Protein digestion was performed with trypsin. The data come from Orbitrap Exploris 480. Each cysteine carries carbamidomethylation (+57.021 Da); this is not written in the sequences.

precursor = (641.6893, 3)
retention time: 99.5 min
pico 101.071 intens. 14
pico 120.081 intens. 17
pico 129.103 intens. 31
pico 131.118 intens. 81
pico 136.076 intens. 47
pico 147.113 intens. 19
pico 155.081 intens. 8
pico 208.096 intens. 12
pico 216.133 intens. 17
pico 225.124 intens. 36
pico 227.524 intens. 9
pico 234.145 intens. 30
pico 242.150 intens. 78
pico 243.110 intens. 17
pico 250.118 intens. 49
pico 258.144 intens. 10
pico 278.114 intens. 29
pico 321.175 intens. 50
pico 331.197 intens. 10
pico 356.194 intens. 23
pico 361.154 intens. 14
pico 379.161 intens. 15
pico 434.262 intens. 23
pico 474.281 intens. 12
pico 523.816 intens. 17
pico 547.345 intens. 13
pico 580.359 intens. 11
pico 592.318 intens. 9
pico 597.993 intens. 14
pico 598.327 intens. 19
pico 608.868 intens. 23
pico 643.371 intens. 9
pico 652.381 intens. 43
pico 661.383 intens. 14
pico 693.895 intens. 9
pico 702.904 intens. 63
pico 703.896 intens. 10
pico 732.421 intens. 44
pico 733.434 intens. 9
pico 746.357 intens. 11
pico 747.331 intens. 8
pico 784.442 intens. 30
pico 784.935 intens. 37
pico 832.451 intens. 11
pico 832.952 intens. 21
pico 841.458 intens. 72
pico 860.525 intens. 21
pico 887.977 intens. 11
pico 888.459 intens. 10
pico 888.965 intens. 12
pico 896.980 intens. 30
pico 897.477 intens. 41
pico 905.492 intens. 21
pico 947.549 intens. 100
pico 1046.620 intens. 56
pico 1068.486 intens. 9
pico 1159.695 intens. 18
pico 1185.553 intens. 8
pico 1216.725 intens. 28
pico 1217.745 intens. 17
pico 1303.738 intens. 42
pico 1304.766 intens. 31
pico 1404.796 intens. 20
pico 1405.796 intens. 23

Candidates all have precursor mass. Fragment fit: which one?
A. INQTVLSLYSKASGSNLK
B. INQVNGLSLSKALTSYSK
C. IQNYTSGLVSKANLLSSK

C. Number of matched b and y ions: 7 for A, 6 for B and 27 for C.

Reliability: confident
Identified fragments: 101.071 [immonium Q], 129.103 [y1-H2O], 136.076 [immonium Y], 147.113 [y1], 216.133 [y2-H2O], 225.124 [b2-NH3], 234.145 [y2], 242.150 [b2], 243.110 [internal QN], 250.118 [internal NY-CO], 258.144 [internal SGL], 278.114 [internal NY], 321.175 [y3], 331.197 [y6++], 356.194 [b3], 379.161 [internal NYT], 434.262 [y4], 474.281 [y9++], 523.816 [y10++], 547.345 [y5], 580.359 [y11++], 608.868 [y12++], 643.371 [y6-H2O], 652.381 [y13++], 661.383 [y6], 693.895 [y14-H2O++], 702.904 [y14++], 732.421 [y7], 746.357 [b7-H2O], 747.331 [b7-NH3], 784.442 [y15++], 832.451 [y16-H2O++], 832.952 [y16-NH3++], 841.458 [y16++], 860.525 [y8], 888.965 [b17++], 896.980 [y17-NH3++], 897.477 [y17-NH3++ isotope], 905.492 [y17++], 947.549 [y9], 1046.620 [y10], 1159.695 [y11], 1216.725 [y12], 1303.738 [y13], 1404.796 [y14], 1405.796 [y14 isotope]